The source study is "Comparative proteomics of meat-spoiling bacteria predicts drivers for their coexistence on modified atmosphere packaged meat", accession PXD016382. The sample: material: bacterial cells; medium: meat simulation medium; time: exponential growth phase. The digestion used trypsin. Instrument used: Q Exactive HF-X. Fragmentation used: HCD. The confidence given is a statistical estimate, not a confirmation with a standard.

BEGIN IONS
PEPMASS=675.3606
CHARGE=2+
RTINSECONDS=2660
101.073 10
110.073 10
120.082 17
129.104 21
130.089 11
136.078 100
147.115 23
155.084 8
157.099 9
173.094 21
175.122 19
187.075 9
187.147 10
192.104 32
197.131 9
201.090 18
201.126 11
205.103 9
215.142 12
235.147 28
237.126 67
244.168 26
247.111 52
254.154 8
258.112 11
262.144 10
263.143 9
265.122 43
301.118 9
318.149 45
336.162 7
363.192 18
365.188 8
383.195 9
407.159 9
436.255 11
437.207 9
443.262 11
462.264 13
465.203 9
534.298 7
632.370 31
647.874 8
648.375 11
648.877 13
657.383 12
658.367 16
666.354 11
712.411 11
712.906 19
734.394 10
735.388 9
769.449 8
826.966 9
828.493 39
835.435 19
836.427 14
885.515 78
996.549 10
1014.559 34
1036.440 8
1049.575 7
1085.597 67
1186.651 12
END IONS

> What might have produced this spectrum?
YTAEGPVGLVTDK (0.99)

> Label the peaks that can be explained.
m/z 147.115: y1
m/z 262.144: y2
m/z 363.192: y3
m/z 462.264: y4
m/z 632.370: y6
m/z 828.493: y8
m/z 885.515: y9
m/z 443.262: y9++
m/z 1014.559: y10
m/z 1085.597: y11
m/z 1186.651: y12
m/z 265.122: b2
m/z 336.162: b3
m/z 465.203: b4
m/z 129.104: y1-H2O
m/z 130.089: y1-NH3
m/z 996.549: y10-H2O
m/z 534.298: y11-H2O++
m/z 247.111: b2-H2O
m/z 318.149: b3-H2O
m/z 237.126: a2
m/z 437.207: a4
m/z 666.354: p-H2O++
m/z 155.084: int(GP)
m/z 157.099: int(VG)
m/z 173.094: int(TA)
m/z 187.075: int(EG)
m/z 197.131: int(PV)
m/z 201.090: int(AE)
m/z 201.126: int(VT)
m/z 254.154: int(GPV)
m/z 258.112: int(AEG)
m/z 383.195: int(EGPV)
m/z 136.078: imm(Y)

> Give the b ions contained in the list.
b2, b3 and b4.